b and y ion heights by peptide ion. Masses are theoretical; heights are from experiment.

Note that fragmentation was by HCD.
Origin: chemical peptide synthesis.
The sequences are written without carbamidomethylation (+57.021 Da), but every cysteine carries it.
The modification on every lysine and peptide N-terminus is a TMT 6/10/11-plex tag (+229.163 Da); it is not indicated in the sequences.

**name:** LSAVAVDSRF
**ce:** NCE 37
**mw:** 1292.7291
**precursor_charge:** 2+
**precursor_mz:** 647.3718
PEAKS
166.086; 3 "y1+" | 322.187; 2 "y2+"
343.254; 16 "b1+" | 409.219; 100 "y3+"
430.286; 11 "b2+" | 501.323; 23 "b3+"
524.246; 3 "y4+" | 564.832; 7 "b9++"
600.392; 31 "b4+" | 623.315; 2 "y5+"
671.429; 37 "b5+" | 694.352; 5 "y6+"
770.497; 11 "b6+" | 793.420; 4 "y7+"
864.457; 5 "y8+" | 885.524; 61 "b7+"
951.489; 21 "y9+" | 972.556; 3 "b8+"

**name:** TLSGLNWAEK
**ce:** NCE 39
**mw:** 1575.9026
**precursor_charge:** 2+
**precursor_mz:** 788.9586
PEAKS
331.218; 98 "b1+" | 376.276; 100 "y1+"
444.302; 59 "b2+" | 505.318; 57 "y2+"
531.334; 47 "b3+" | 576.355; 71 "y3+"
588.355; 56 "b4+" | 701.440; 53 "b5+"
762.435; 49 "y4+" | 815.482; 85 "b6+"
876.478; 41 "y5+" | 989.562; 10 "y6+"
1001.562; 31 "b7+" | 1046.583; 31 "y7+"
1072.599; 29 "b8+" | 1133.615; 35 "y8+"
1201.641; 25 "b9+" | 1246.699; 19 "y9+"

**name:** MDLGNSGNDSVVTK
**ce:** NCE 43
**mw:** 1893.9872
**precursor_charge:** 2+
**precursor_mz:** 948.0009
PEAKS
361.211; 20 "b1+" | 376.276; 31 "y1+"
476.238; 100 "b2+" | 477.323; 33 "y2+"
576.392; 17 "y3+" | 589.322; 15 "b3+"
646.343; 14 "b4+" | 675.460; 4 "y4+"
760.386; 14 "b5+" | 762.492; 10 "y5+"
847.418; 5 "b6+" | 877.519; 2 "y6+"
904.440; 3 "b7+" | 1018.482; 3 "b8+"
1048.584; 2 "y8+" | 1133.509; 12 "b9+"
1220.542; 7 "b10+" | 1306.680; 1 "y11+"
1319.610; 2 "b11+"

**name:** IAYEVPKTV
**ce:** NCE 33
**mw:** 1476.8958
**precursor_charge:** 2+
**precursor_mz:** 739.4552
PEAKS
343.254; 86 "b1+" | 414.291; 52 "b2+"
576.392; 4 "y3+" | 577.355; 20 "b3+"
630.392; 26 "b7++" | 673.445; 100 "y4+"
680.916; 19 "b8++" | 706.397; 49 "b4+"
772.513; 18 "y5+" | 805.466; 38 "b5+"
901.556; 9 "y6+" | 1064.619; 11 "y7+"
1135.656; 20 "y8+"

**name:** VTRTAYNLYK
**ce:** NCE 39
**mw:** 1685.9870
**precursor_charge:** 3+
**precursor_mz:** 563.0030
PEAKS
293.697; 13 "b3++" | 329.239; 13 "b1+"
344.221; 8 "b4++" | 376.276; 75 "y1+"
379.740; 5 "b5++" | 430.286; 5 "b2+"
461.271; 7 "b6++" | 518.293; 43 "b7++"
539.339; 100 "y2+" | 574.835; 23 "b8++"
586.387; 2 "b3+" | 629.361; 3 "y8++"
652.423; 35 "y3+" | 656.367; 11 "b9++"
679.885; 11 "y9++" | 921.536; 4 "b6+"
929.529; 7 "y5+" | 1000.567; 8 "y6+"
1035.578; 9 "b7+" | 1101.614; 3 "y7+"
1148.662; 5 "b8+" | 1311.726; 4 "b9+"

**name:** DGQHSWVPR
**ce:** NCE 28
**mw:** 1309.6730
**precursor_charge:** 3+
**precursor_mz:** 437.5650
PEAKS
175.119; 84 "y1+" | 272.172; 100 "y2+"
334.172; 37 "b4++" | 345.197; 45 "b1+"
371.240; 54 "y3+" | 377.688; 27 "b5++"
391.209; 7 "y6++" | 402.219; 90 "b2+"

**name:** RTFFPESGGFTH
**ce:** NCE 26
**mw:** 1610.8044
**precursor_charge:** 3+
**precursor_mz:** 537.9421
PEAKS
156.077; 71 "y1+" | 257.124; 14 "y2+"
391.232; 5 "b4++" | 416.185; 5 "y8++"
504.279; 10 "b6++" | 604.817; 38 "b9++"
678.351; 62 "b10++" | 728.875; 100 "b11++"
831.363; 5 "y8+" | 1208.626; 5 "b9+"

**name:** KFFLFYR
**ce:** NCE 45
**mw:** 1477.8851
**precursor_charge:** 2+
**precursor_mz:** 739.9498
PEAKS
175.119; 100 "y1+" | 338.182; 19 "y2+"
485.251; 13 "y3+" | 497.828; 22 "b4++"
571.362; 4 "b5++" | 587.428; 43 "b1+"
598.335; 10 "y4+" | 734.497; 28 "b2+"
745.403; 9 "y5+" | 881.565; 29 "b3+"
892.472; 11 "y6+" | 994.649; 9 "b4+"

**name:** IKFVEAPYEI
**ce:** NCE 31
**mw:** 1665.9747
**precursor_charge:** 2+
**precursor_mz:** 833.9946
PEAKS
343.254; 4 "b1+" | 424.208; 3 "y3+"
521.261; 27 "y4+" | 538.349; 40 "b5++"
573.868; 72 "b6++" | 592.298; 7 "y5+"
622.394; 26 "b7++" | 700.512; 4 "b2+"
703.926; 50 "b8++" | 768.447; 100 "b9++"
847.581; 4 "b3+" | 946.649; 8 "b4+"
1075.692; 23 "b5+" | 1146.729; 41 "b6+"
1324.735; 3 "y9+" | 1406.845; 3 "b8+"
1535.887; 1 "b9+"